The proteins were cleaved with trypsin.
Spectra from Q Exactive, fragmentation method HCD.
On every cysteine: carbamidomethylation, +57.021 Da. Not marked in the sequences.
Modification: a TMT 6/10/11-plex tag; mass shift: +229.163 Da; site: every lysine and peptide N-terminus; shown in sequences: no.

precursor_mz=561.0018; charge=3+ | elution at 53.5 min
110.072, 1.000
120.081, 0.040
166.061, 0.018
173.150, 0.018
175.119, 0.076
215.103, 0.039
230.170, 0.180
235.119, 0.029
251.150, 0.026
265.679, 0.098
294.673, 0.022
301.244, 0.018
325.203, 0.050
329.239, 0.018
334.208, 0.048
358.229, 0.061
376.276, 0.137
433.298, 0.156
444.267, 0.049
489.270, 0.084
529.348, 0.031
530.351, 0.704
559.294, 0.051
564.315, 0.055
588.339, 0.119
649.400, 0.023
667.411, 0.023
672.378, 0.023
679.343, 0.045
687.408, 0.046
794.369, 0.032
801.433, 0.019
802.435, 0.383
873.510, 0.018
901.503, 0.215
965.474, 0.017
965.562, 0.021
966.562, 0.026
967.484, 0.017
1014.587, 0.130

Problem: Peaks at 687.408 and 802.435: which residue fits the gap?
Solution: Delta = 115.027; match: aspartate (D) (residue mass 115.027).

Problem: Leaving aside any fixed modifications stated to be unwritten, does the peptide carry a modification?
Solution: No modifications to list.

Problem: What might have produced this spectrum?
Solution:
#1 QMVVDVLHPGK (prob. 99%)

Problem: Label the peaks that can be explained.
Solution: 110.07 H immonium | 215.10 internal VD | 230.17 intact tag | 235.12 internal HP | 251.15 internal LH | 265.68 y(3)²⁺ | 334.21 y(4)²⁺ | 358.23 b(1) | 376.28 y(1) | 433.30 y(2) | 489.27 b(2) | 530.35 y(3) | 588.34 b(3) | 649.40 y(4)-H2O | 667.41 y(4) | 687.41 b(4) | 802.44 b(5) | 873.51 a(6) | 901.50 b(6) | 1014.59 b(7)

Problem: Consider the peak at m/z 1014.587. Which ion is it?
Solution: m/z 1014.587, ion b(7), the first 7 residues (QMVVDVL), charge 1+.